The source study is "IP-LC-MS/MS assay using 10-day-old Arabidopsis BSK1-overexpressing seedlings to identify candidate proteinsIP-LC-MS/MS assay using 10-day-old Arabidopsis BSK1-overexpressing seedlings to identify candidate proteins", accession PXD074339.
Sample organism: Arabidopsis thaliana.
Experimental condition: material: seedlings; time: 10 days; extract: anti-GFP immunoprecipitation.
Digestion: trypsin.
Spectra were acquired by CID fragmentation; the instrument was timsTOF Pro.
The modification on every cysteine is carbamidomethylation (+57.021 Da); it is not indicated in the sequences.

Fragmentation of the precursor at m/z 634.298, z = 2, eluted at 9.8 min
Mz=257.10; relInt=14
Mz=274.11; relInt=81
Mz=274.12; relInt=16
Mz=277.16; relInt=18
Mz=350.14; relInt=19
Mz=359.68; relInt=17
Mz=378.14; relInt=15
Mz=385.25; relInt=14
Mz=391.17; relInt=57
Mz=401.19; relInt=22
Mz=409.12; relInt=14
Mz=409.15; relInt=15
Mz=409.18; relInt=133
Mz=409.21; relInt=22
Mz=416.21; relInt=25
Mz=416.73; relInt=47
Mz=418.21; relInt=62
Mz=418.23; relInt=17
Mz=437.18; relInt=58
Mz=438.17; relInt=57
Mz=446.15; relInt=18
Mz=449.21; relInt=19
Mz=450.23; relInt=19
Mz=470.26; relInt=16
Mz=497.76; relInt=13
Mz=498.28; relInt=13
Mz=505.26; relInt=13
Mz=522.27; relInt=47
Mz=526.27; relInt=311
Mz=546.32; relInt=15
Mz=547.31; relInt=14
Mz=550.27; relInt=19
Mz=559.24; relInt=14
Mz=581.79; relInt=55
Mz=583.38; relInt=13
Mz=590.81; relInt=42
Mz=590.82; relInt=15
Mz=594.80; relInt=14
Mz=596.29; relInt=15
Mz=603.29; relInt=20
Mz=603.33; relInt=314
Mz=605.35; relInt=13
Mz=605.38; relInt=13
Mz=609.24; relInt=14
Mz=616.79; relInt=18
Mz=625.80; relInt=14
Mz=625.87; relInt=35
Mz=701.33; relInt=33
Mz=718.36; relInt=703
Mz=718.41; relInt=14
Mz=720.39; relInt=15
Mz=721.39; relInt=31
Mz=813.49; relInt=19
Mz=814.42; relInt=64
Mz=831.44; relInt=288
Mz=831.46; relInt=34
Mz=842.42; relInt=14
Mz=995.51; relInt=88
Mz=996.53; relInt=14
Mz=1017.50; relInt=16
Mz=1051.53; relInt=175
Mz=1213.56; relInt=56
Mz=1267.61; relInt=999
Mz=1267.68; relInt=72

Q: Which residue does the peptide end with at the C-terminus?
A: Residue: arginine (R).

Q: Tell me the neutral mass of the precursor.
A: With 1.00728 as the proton mass, (m/z − 1.00728) × 2 = 1266.581 Da.

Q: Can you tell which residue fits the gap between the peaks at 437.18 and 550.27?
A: A residue mass of 113.08, that of leucine or isoleucine (L/I), matches the observed gap of 113.09.

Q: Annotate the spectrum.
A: 418.21 -> y3 +NER, 603.33 -> y5 +GK, 718.36 -> y6 +D, 359.68 -> y6(2+), 831.44 -> y7 +I, 497.76 -> y8(2+) +Y, 1051.53 -> y9 +G, 526.27 -> y9(2+), 274.11 -> b3 +SEG, 437.18 -> b4 +Y, 550.27 -> b5 +I, 401.19 -> y3-NH3, 701.33 -> y6-NH3, 814.42 -> y7-NH3, 581.79 -> y10-H2O(2+), 409.18 -> a4, 625.80 -> p-NH3(2+), 1267.61 -> p, 350.14 -> int EGY

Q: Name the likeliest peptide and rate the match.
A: {"SEGYIDGKNER": "99%"}

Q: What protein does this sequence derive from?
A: 3-oxoacyl-[acyl-carrier-protein] synthase I, chloroplastic (KAS1, P52410), residues 116 to 126 (not unique: other genes encoding it, 1).

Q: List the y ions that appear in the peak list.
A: y3, y5, y6, y7, y8 and y9.

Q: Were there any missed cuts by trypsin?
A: 1, after K8.

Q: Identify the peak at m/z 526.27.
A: The ion y9(2+) accounts for m/z 526.27: the last 9 residues (GYIDGKNER), charge 2+.